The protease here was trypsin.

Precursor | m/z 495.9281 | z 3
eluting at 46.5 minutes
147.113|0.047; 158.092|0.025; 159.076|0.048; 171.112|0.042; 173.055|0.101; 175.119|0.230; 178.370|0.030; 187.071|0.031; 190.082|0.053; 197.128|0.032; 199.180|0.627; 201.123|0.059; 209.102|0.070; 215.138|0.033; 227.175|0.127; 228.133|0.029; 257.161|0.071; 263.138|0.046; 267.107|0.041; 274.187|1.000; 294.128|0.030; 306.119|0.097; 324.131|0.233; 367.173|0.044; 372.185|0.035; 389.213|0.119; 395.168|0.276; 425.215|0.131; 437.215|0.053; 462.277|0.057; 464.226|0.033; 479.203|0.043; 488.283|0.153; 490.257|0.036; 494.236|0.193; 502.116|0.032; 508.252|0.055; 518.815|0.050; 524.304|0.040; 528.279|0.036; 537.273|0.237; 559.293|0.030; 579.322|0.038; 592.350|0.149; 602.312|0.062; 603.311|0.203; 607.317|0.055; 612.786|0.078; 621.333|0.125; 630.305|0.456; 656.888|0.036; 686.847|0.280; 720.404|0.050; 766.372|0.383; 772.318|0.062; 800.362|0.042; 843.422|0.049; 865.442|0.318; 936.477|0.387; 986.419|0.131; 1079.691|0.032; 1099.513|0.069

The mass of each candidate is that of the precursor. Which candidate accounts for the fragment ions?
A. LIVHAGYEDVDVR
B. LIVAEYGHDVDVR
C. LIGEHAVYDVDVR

C, which is LIGEHAVYDVDVR. b and y ions that find a matching peak: 8 for A, 8 for B and 14 for C.

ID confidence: 99%
What each peak is: 274.187 [y2] | 199.180 [a2] | 630.305 [y11++] | 936.477 [y8] | 766.372 [y6] | 865.442 [y7] | 686.847 [y12++] | 395.168 [internal-GEHA] | 537.273 [y9++] | 324.131 [internal-GEH] | 175.119 [y1] | 603.311 [y5] | 488.283 [y4] | 227.175 [b2] | 621.333 [b6] | 389.213 [y3] | 306.119 [internal-GEH-H2O] | 257.161 [y2-NH3] | 209.102 [internal-HA] | 437.215 [internal-IGEH] | 720.404 [b7] | 159.076 [internal-GE-CO] | 263.138 [internal-VY] | 171.112 [internal-IG] | 267.107 [internal-EH] | 490.257 [p-NH3+++] | 372.185 [y3-NH3] | 187.071 [internal-GE] | 158.092 [y1-NH3]